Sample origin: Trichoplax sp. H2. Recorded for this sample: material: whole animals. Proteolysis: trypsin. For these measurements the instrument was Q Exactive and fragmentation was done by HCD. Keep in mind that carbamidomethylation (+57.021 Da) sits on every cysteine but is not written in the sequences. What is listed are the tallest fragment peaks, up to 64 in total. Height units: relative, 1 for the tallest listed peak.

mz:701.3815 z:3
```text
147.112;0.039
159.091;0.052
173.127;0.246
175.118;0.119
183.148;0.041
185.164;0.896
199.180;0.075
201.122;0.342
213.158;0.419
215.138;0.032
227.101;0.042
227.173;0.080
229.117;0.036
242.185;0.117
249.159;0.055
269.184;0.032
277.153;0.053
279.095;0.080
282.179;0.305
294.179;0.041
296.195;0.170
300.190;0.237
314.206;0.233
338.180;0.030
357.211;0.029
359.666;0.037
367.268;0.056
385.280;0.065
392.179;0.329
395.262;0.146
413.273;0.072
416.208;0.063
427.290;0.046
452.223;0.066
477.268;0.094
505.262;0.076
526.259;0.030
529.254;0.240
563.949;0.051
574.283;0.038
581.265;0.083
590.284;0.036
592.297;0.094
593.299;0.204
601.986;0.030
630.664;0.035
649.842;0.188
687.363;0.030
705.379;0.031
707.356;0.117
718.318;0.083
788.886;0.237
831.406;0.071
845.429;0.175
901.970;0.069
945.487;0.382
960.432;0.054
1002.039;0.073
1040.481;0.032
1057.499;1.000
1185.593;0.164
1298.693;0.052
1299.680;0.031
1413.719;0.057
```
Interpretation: VLSLLYDIKPELHENYR
Est. probability: 99%
Bonds covered: 14 of 16
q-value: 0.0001
Protein match: V-type proton ATPase subunit G (TRIADDRAFT_63629, B3RND3)
Location: 99-115
Residues whose order the peaks leave open: V1-L2, P10-E11
Annotated peaks: 173.127: internal LS-CO; 175.118: y1; 185.164: a2; 199.180: internal LL-CO; 201.122: internal LS; 213.158: b2; 227.101: internal PE; 227.173: internal LL; 229.117: internal DI; 242.185: internal IK; 249.159: internal LY-CO; 277.153: internal LY; 279.095: internal YD; 282.179: b3-H2O; 296.195: internal LSL-H2O; 300.190: b3; 314.206: internal LSL; 338.180: y2; 357.211: internal DIK; 359.666: y5++; 385.280: a4; 392.179: internal LYD; 395.262: b4-H2O; 413.273: b4; 416.208: y6++; 427.290: internal LSLL; 452.223: y3; 477.268: internal SLLY; 505.262: internal LLYD; 529.254: y8++; 581.265: y4; 593.299: y9++; 630.664: y15+++; 649.842: y10++; 707.356: y11++; 718.318: y5; 788.886: y12++; 831.406: y6; 845.429: y13++; 901.970: y14++; 945.487: y15++; 1040.481: y8-NH3; 1057.499: y8; 1185.593: y9